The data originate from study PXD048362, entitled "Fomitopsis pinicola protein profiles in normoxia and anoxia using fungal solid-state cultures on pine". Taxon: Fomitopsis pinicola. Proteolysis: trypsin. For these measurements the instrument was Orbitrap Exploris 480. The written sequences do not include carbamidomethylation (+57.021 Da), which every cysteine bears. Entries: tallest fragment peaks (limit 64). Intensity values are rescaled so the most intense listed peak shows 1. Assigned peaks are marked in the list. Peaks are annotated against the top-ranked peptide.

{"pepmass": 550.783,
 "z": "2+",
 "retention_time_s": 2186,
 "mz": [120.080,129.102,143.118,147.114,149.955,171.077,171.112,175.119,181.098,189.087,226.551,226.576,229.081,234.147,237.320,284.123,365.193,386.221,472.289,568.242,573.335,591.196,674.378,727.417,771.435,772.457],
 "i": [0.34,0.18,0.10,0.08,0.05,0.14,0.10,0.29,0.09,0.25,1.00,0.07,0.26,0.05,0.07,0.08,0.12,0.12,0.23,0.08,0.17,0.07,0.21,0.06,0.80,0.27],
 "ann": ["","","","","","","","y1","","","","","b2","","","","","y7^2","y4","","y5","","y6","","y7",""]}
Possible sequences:
* [Acetyl]-ADTPTTPTVR [near certain]
Theoretical neutral mass: 1099.5510 Da
Share of listed intensity explained: 39%
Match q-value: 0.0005
Order taken from the database: A1-D2, P7-V9